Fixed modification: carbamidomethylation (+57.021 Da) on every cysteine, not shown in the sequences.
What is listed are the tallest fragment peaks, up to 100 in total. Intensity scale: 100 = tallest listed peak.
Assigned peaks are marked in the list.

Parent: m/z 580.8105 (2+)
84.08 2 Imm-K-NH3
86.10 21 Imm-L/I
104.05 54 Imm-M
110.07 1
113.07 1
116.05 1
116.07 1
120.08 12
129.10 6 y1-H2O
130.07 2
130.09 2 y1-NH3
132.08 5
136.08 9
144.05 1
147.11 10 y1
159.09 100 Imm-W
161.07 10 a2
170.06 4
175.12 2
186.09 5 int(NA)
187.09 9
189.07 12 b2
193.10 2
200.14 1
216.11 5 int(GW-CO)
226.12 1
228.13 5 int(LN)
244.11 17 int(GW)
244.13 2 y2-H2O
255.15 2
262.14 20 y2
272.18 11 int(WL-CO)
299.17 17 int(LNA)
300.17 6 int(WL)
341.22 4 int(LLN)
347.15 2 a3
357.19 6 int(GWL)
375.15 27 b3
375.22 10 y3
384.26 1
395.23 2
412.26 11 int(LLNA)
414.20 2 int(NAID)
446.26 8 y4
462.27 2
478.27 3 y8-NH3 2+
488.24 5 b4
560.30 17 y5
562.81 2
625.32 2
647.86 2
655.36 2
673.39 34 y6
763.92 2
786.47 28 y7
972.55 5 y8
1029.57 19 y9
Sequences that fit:
1. MGWLLNAIDK (prob. 0.99)
PTMs: none; Elemental formula: C53H85N13O14S; Calculated mass: 1159.6060 Da; Mass error: +0.4 ppm; Matched intensity: 87%; Backbone bonds with an ion: 9 of 9; Protein: M16 family peptidase (CCNA_02661, A0A0H3CB39); Position in protein: 165-174; Species: Caulobacter vibrioides; Neutral mass: 1159.606 Da; Order not fixed by the main ion series: none

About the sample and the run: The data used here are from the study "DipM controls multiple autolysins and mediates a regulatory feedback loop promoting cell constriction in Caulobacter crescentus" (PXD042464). Taxon: Caulobacter vibrioides. Conditions of this sample: strain: NA1000 derivative; material: cells; extract: anti-FLAG co-immunoprecipitation after formaldehyde crosslinking. The peptides come from proteins digested with trypsin. Fragmentation: HCD; instrument: Q Exactive Plus.